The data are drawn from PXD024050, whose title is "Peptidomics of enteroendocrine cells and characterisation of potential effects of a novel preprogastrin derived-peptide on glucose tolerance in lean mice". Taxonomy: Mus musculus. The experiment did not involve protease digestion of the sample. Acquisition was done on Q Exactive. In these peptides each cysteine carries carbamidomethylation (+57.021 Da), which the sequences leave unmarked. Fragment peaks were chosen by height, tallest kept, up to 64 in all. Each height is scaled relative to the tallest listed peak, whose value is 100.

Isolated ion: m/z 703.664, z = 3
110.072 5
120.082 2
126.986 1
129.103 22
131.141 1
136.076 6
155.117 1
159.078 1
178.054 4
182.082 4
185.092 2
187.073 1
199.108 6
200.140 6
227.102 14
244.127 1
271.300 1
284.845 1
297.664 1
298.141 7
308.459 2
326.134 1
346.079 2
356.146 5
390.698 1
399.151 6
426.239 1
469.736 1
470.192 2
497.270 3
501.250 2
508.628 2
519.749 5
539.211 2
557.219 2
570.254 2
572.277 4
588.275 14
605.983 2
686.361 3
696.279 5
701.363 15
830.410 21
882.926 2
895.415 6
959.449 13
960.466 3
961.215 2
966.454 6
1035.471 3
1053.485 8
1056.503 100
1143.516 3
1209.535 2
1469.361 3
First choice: AKPEAPGEDASPEELSRYY
How sure: confident, 99%
PTMs: none; Formula: C92H137N23O34; Matched intensity: 79%; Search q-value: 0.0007; From protein: Peptide YY (Pyy, Q9EPS2); Measured neutral mass: 2107.970 Da; Residues the ladder does not order: A1-K2, P3-E4, G7-E8
Fragment matches: [(182.082, "y_1"), (501.250, "y_3"), (588.275, "y_4"), (701.363, "y_5"), (830.410, "y_6"), (959.449, "y_7"), (1056.503, "y_8"), (1143.516, "y_9"), (572.277, "y_9(2+)"), (200.140, "b_2"), (426.239, "b_4"), (497.270, "b_5"), (297.664, "b_6(2+)"), (390.698, "b_8(2+)"), (895.415, "b_9"), (966.454, "b_10"), (1053.485, "b_11"), (882.926, "b_17(2+)"), (519.749, "y_8-18(2+)"), (1035.471, "b_11-18"), (159.078, "internal AS"), (185.092, "internal SP"), (187.073, "internal GE"), (199.108, "internal PE-28"), (227.102, "internal PE"), (298.141, "internal PEA"), (356.146, "internal PEE"), (399.151, "internal PGED"), (470.192, "internal PGEDA"), (557.219, "internal PGEDAS"), (136.076, "immonium Y")]